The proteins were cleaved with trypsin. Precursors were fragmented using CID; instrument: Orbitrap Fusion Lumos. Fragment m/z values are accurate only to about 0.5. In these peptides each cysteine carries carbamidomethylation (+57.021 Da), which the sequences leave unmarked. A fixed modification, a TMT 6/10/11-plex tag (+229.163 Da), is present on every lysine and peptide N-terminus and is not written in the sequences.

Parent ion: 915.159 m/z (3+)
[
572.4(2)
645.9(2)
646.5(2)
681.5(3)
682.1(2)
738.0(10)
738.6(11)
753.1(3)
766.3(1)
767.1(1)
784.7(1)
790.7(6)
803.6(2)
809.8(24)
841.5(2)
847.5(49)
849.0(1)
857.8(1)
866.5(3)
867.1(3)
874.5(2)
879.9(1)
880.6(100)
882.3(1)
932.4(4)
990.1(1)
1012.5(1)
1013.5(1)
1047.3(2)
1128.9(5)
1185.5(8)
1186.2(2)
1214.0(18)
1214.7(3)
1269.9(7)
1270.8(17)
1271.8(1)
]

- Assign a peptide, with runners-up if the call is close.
  VDKNDIFAIGSLMDDYLGLVS, 99%

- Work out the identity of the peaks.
  b(11)^2+	809.8
b(18)^2+	1214.0
b(9)^2+	738.0
b(17)^2+	1185.5
b(16)^2+	1128.9
b(13)^2+	932.4
b(8)^2+	681.5
b(12)^2+	866.5
b(15)^2+	1047.3
b(6)^2+	572.4
b(7)^2+	645.9